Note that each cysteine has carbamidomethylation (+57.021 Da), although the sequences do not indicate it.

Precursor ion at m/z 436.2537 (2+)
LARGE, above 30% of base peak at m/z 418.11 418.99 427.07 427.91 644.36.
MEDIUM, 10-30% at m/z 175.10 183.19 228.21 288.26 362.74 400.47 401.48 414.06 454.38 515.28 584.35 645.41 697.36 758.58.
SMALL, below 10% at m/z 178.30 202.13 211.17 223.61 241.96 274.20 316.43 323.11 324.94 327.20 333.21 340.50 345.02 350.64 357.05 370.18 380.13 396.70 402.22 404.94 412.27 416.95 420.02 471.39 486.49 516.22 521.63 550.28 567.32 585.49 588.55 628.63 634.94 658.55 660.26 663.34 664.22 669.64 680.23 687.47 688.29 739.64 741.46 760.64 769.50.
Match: NLEQVLR [weak, 40%]; or NLEVQLR [very weak, 15%]; or KVEVQP(+15.99)R [very weak, 5%]; or none of these [weak, 40%]
Neutral mass: 870.493 Da
Fragment annotation for the first candidate:
* 175.10 = y1+
* 211.17 = b2-NH3+
* 228.21 = b2+
* 288.26 = y2+
* 427.07 = prec-H2O++
* 515.28 = y4+
* 516.22 = y4+ isotope
* 567.32 = b5-NH3+
* 584.35 = b5+
* 644.36 = y5+
* 645.41 = y5+ isotope
* 697.36 = b6+

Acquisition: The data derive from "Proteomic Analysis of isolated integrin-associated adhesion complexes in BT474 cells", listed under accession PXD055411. Species: Homo sapiens. Sample conditions: strain: BT474; material: isolated integrin-associated adhesion complexes. Data were collected on LTQ FT. Expect fragment mass errors of up to 0.5 m/z.